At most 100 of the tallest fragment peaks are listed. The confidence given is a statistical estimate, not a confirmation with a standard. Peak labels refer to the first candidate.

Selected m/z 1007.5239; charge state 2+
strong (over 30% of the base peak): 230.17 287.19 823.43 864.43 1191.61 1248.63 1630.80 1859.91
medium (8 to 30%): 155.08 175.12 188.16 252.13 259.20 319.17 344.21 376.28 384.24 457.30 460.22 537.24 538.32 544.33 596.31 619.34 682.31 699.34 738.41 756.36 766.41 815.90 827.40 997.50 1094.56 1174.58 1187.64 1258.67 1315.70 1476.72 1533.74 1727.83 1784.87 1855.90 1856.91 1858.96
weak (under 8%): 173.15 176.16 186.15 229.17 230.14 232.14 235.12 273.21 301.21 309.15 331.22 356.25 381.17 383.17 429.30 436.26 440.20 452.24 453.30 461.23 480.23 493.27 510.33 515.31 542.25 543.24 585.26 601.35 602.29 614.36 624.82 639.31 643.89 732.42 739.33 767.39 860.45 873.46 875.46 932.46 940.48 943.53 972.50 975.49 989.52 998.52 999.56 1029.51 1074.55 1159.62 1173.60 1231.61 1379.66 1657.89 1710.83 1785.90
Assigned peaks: 175.12 y1, 232.14 y2, 319.17 y3, 602.29 y6, 699.34 y7, 756.36 y8, 827.40 y9, 940.48 y10, 997.50 y11, 1094.56 y12, 1191.61 y13, 596.31 y13(2+), 1248.63 y14, 624.82 y14(2+), 1379.66 y15, 1476.72 y16, 1533.74 y17, 1630.80 y18, 815.90 y18(2+), 864.43 y19(2+), 287.19 b1, 384.24 b2, 538.32 b4, 766.41 b6, 823.43 b7, 1074.55 b10, 1187.64 b11, 1258.67 b12, 1315.70 b13, 585.26 y6-NH3, 682.31 y7-NH3, 739.33 y8-NH3, 1173.60 y13-H2O, 1174.58 y13-NH3, 1231.61 y14-NH3, 1710.83 y19-NH3, 259.20 a1, 356.25 a2, 453.30 a3, 738.41 a6, 998.52 precursor-H2O(2+), 155.08 internal PG, 252.13 internal PPG, 309.15 internal GPPG, 381.17 internal PPGE, 383.17 internal PGPM, 440.20 internal PGPMG, 480.23 internal PPGPM, 493.27 internal PPGLAG, 537.24 internal PPGPMG, 230.17 tag ion
Assignment: [+229.1629]-GPPGPMGPPGLAGPPGESGR
Chance of being right: 0.99
Precursor error: +1.4 ppm | Share of listed intensity explained: 69% | Backbone bonds with an ion: 17 of 19 | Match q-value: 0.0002 | Precursor neutral mass: 2013.033 Da

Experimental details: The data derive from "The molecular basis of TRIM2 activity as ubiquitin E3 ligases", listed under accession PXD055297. Organisms in this study: Homo sapiens and Mus musculus. Conditions of this sample: method: TMT isobaric labelling, high pH reversed-phase fractionation, nanoLC-MS/MS DDA; fraction: fraction 10. The protein sample was treated with trypsin for digestion. Frag. method: HCD.